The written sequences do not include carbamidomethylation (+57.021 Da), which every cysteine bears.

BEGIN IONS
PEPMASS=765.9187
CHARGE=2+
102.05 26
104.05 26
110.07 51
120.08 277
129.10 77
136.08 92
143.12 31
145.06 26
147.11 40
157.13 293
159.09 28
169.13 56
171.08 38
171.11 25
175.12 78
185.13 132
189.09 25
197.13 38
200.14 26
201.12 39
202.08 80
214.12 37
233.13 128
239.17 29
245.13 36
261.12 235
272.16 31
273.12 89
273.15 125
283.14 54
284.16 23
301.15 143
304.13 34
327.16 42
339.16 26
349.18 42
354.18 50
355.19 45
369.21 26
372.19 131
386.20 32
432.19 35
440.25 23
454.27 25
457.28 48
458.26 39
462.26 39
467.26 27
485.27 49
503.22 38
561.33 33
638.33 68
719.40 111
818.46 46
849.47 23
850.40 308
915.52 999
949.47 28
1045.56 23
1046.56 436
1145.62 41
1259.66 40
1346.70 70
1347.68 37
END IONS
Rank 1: AISGGVMPVSAVLSSR
Confidence in the match: confident, 99%
Theoretical neutral mass: 1529.8236 Da | Precursor error: -0.5 ppm | Share of listed intensity explained: 59% | Bonds covered: 11 of 15 | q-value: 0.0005 | Protein: Ornithine aminotransferase (DASC09_019330, A0AAV5QID6) | Position in protein: 275-290 | Precursor neutral mass: 1529.823 Da | Order taken from the database: A1-I2, S10-A11
What each peak is: Imm-M = 104.05, int. AV-28 = 143.12, int. SG = 145.06, a2 = 157.13, int. PV-28 = 169.13, int. AV = 171.11, y1 = 175.12, b2 = 185.13, int. PV = 197.13, int. IS = 201.12, int. SGG = 202.08, int. GGV = 214.12, y2-17 = 245.13, b3 = 272.16, int. PVS = 284.16, int. SGGV = 301.15, y3 = 349.18, int. PVSA = 355.19, b5 = 386.20, a6 = 457.28, y9(2+) = 458.26, y4 = 462.26, b6-18 = 467.26, b6 = 485.27, y5 = 561.33, y7 = 719.40, y8 = 818.46, y9 = 915.52, y10 = 1046.56, y11 = 1145.62, y13 = 1259.66, y14 = 1346.70

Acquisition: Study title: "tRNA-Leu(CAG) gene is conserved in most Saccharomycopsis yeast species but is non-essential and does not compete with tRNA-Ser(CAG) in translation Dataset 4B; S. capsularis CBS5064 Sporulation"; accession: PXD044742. This one is from Saccharomycopsis capsularis. Experimental condition: strain: CBS 5064; material: cells; treatment: sporulation conditions; medium: YM agar; time: 24 days at 25 °C. For digestion, trypsin was used. Source instrument: Q Exactive. Multiply charged fragments may be listed at their singly charged m/z, since the data were charge-deconvoluted.